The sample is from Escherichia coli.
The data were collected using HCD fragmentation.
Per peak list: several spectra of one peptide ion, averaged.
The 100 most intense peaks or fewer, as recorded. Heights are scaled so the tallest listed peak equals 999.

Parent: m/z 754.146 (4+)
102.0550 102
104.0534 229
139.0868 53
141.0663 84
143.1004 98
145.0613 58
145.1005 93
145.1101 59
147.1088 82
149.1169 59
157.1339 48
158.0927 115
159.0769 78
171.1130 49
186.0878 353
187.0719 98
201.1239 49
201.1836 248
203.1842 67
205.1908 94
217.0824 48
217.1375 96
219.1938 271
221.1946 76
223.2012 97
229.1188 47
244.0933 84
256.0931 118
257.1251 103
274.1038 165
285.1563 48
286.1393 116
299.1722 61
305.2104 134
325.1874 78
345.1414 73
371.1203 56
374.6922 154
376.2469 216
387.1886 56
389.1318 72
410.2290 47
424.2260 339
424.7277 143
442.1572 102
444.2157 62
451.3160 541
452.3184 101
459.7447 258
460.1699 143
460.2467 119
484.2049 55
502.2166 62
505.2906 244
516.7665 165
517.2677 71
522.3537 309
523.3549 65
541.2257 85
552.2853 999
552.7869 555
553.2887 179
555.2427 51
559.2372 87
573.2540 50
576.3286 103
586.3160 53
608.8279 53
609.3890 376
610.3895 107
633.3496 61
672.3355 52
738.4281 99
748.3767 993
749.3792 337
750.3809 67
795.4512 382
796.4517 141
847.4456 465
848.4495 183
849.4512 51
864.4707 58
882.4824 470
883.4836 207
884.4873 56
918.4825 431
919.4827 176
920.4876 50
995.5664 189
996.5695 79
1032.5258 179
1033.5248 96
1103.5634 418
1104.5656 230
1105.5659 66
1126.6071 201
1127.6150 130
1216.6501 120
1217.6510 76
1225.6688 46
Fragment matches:
451.3160  y1 +K(itraq8)
522.3537  y2 +A
609.3890  y3 +S
738.4281  y4 +E
795.4512  y5 +G
882.4824  y6 +S
995.5664  y7 +L
1126.6071  y8 +M
1225.6688  y9 +V
376.2469  b1 +(itraq8)-A
505.2906  b2 +E
576.3286  b3 +A
633.3496  b4 +G
748.3767  b5 +D
847.4456  b6 +V
918.4825  b7 +A
1032.5258  b8 +N
1103.5634  b9 +A
1216.6501  b10 +I
864.4707  y6-H2O
141.0663  int(GT-H2O)
145.0613  int(SG)
158.0927  int(AN-CO)
159.0769  int(GT)
171.1130  int(VA)
186.0878  int(AN)
187.0719  int(DA)
201.1239  int(LS)
217.0824  int(TD)
229.1188  int(LD)
244.0933  int(AGD)
256.0931  int(DGT-H2O)
257.1251  int(ANA)
274.1038  int(DGT)
285.1563  int(VAN)
286.1393  int(DVA)
299.1722  int(NAI)
345.1414  int(GTDA)
387.1886  int(LDGT)
389.1318  int(DGTD)
102.0550  imm. E
104.0534  imm. M
305.2104  whole tag
452.3184  y1 iso1
523.3549  y2 iso1
610.3895  y3 iso1
749.3792  b5 iso1
750.3809  b5 iso2
796.4517  y5 iso1
848.4495  b6 iso1
849.4512  b6 iso2
883.4836  y6 iso1
884.4873  y6 iso2
919.4827  b7 iso1
920.4876  b7 iso2
996.5695  y7 iso1
1033.5248  b8 iso1
1104.5656  b9 iso1
1105.5659  b9 iso2
1127.6150  y8 iso1
1217.6510  b10 iso1
Ranking:
- (itraq8)-AEAGDVANAILDGTDAVMLSGESAK(itraq8) (secure)
Theoretical neutral mass: 3012.5535 Da | Explained intensity: 66% | Cleavages seen: 19 of 24 | From protein: Pyruvate kinase I (pykF, P0AD61) | Location: 293-317 | Taxon: Escherichia coli | Order not shown by the fragments: L11-A16